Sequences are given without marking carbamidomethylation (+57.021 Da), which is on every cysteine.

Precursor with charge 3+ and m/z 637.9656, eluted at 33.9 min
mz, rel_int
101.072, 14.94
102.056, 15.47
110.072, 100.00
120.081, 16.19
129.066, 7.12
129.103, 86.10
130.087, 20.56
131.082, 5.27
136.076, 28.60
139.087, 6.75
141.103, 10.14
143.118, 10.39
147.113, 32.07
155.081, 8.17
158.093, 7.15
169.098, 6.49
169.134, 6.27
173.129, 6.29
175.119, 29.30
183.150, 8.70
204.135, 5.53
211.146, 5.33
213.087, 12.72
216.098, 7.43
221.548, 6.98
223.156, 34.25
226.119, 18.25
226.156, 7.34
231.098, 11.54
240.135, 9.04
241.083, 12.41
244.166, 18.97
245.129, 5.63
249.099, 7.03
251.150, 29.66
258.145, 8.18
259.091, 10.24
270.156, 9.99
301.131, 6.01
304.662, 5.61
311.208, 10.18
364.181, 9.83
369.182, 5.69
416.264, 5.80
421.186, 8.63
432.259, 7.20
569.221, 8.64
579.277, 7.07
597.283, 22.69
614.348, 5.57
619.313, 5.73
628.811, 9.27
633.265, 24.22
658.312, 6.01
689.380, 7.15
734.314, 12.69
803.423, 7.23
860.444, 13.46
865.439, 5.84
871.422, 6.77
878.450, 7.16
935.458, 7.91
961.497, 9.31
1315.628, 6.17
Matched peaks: y_1 +K 147.11; y_2^2 +N 131.08; y_3 +C 421.19; y_5 +PD 633.27; y_6 +T 734.31; y_11 1315.63; y_11^2 658.31; b_2 +HL 251.15; b_5 +MSQ 597.28; b_8 +PLA 878.45; y_1-H2O 129.10; y_1-NH3 130.09; b_3-H2O 364.18; b_5-H2O 579.28; b_8-H2O 860.44; a_2 223.16; int(PL-CO) 183.15; int(PL) 211.15; int(PD) 213.09; int(SQ) 216.10; int(QP) 226.12; int(YH) 301.13; imm Q 101.07; imm H 110.07; imm Y 136.08
Call: HLMSQPLAYHTPDCNK
Confidence in the match: firm
Runners-up: nothing close
Modifications: only the fixed ones | Monoisotopic mass: 1910.8767 Da | Explained intensity: 60% | Cleavages seen: 8 of 15 | Source protein: Betaine--homocysteine S-methyltransferase 1 (BHMT, Q93088) | Position in protein: 243-258 | Species: Homo sapiens | Order taken from the database: H1-L2, M3-Q5, P6-A8, Y9-H10, P12-D13

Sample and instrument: The sample material stems from Homo sapiens. Experimental condition: material: liver tissue; method: LC-MS/MS, Q Exactive HF. Which fragmentation method? HCD.